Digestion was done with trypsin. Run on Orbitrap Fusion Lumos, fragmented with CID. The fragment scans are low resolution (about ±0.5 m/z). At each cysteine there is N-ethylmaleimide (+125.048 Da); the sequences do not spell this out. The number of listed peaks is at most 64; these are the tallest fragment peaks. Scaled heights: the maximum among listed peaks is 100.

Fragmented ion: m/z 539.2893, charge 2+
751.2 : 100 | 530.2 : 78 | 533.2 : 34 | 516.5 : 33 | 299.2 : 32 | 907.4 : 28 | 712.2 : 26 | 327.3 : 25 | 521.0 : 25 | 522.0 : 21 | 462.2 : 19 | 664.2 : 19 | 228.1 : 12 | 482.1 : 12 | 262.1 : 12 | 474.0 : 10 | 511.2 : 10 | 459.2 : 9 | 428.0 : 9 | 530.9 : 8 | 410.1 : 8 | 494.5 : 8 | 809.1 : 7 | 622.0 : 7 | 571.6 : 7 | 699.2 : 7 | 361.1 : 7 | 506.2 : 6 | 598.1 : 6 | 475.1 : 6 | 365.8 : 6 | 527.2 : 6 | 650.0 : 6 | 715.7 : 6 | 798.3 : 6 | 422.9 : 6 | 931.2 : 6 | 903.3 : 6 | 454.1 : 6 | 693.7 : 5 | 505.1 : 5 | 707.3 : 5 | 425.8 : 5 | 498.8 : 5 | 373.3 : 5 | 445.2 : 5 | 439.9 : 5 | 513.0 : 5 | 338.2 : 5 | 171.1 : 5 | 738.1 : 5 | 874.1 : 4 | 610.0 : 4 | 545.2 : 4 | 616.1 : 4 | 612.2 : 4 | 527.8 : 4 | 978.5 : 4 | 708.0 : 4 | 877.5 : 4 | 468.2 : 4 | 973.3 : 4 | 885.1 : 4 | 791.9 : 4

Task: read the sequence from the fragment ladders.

Precursor m/z 539.2893 at 2+ works out to 1076.564 Da neutral mass.

Reading from the C-terminal end, the y series starts at water plus a proton (19.018):
y2 262.1: +243.1 = a gap consistent with D + K/Q, or E + N, or G + W, or R + S
y3 361.1: +99.0 = V
y4 462.2: +101.1 = T
y5 533.2: +71.0 = A
y6 664.2: +131.0 = M
y7 751.2: +87.0 = S
y(n) 907.4: +156.2 = a gap consistent with R, or G + V
y(n) 978.5: +71.1 = A
Remaining mass between the last y ion and MH+: 99.1 = V

Here is the b series, read from the N-terminus and starting from a proton (1.007):
b2 171.1: +170.1 = a gap consistent with A + V, or G + L/I
b3 228.1: +57.0 = G
b4 327.3: +99.2 = V
b6 545.2: +217.9 = a gap consistent with A + F, or A + M(+15.99), or M + S

What the steps support is VAGVSMATV<gap 243.1>; they leave the rest open.

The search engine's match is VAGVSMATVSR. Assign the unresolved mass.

Gap 243.1 -> SR (243.133)
Peptide mass: 1076.565 Da (calculated).

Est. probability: 0.99
Ion assignments: 262.1 y2, 361.1 y3, 462.2 y4, 533.2 y5, 664.2 y6, 751.2 y7, 907.4 y9, 978.5 y10, 171.1 b2, 228.1 b3, 327.3 b4, 545.2 b6, 527.2 b6-18, 699.2 b8-18, 798.3 b9-18, 299.2 a4, 530.2 p-18^2